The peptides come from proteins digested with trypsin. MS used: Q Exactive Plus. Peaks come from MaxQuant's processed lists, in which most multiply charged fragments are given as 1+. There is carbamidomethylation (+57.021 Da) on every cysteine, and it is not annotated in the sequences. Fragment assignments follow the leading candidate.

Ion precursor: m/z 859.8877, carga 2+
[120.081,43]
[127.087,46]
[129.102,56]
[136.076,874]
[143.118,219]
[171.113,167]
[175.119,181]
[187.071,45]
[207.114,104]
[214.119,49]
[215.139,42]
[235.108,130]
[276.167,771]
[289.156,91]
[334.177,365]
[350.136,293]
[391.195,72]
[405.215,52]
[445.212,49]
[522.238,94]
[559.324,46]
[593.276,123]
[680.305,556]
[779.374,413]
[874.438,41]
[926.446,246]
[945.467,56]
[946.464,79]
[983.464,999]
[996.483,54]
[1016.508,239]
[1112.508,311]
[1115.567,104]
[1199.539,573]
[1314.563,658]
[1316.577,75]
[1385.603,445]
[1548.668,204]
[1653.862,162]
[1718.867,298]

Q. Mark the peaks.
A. [(175.119, "y1"), (276.167, "y2"), (391.195, "y3"), (522.238, "y4"), (593.276, "y5"), (680.305, "y6"), (779.374, "y7"), (926.446, "y8"), (983.464, "y9"), (1112.508, "y10"), (1199.539, "y11"), (1314.563, "y12"), (1385.603, "y13"), (1548.668, "y14"), (171.113, "b2"), (334.177, "b3"), (405.215, "b4"), (143.118, "a2"), (187.071, "int AD"), (207.114, "int YA-CO"), (235.108, "int YA"), (350.136, "int YAD"), (120.081, "Imm-F"), (136.076, "Imm-Y")]

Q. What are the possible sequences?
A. AVYADSEGFVSAMDTR
Match confidence: 99%

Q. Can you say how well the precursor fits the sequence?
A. The calculated value is m/z 859.8882, and the resulting error is -0.5 ppm.